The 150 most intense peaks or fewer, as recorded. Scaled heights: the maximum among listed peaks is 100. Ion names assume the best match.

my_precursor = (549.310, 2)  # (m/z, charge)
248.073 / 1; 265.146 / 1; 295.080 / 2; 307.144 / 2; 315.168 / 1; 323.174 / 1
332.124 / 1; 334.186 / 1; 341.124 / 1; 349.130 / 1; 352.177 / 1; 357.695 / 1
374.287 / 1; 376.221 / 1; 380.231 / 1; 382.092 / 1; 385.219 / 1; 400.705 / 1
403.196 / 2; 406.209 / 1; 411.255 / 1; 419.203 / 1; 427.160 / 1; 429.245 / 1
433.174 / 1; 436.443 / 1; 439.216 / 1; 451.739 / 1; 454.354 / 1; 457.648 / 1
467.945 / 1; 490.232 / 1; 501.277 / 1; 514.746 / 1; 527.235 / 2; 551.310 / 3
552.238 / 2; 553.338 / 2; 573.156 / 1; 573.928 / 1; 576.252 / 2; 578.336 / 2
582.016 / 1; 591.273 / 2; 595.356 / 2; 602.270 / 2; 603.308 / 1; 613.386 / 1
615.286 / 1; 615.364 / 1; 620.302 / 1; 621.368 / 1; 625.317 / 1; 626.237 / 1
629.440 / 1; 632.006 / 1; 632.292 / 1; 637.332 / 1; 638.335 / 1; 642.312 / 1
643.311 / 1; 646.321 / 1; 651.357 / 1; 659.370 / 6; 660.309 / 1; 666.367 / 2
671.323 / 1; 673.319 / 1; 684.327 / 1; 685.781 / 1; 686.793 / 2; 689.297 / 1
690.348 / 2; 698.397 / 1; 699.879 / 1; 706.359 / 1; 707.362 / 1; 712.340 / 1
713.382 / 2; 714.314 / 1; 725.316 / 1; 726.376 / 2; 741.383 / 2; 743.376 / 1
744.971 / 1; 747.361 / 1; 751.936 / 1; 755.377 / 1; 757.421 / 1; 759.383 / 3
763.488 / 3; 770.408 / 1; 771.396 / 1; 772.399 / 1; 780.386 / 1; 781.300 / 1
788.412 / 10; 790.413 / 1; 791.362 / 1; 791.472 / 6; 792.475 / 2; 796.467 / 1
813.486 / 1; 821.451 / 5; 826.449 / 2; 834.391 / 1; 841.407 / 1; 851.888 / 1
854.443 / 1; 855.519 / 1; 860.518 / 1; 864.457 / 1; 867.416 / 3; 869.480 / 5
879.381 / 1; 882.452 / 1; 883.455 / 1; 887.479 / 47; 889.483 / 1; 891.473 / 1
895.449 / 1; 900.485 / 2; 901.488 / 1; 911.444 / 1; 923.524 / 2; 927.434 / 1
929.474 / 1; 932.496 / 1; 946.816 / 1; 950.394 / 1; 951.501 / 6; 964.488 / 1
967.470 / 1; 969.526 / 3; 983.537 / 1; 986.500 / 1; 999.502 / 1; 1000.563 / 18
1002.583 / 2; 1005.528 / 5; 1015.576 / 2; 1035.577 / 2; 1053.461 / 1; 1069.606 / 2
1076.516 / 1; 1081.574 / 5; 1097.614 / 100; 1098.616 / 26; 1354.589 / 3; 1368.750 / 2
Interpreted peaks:
307.144	y2
406.209	y3
659.370	y5
788.412	y6
887.479	y7
1000.563	y8
595.356	b5
791.472	b7
951.501	b8
770.408	y6-H2O
771.396	y6-NH3
869.480	y7-H2O
983.537	y8-NH3
578.336	b5-NH3
763.488	a7
1097.614	precursor
385.219	internal-VER
772.399	y6-NH3 13C
792.475	b7 13C
1098.616	precursor 13C
Candidates, best first:
  PIVERPVC[+57.0215]K, 50%
  PLVERPVC[+57.0215]K, 50%
The I/L forms fit the peaks equally well.
Measured neutral mass: 1096.605 Da

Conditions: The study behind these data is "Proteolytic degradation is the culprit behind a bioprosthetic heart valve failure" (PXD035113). Organism: Homo sapiens. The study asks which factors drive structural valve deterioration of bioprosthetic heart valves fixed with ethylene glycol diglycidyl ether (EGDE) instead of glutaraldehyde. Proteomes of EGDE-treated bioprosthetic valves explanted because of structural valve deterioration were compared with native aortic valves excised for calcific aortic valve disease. Protease used: trypsin. Acquisition instrument: maXis.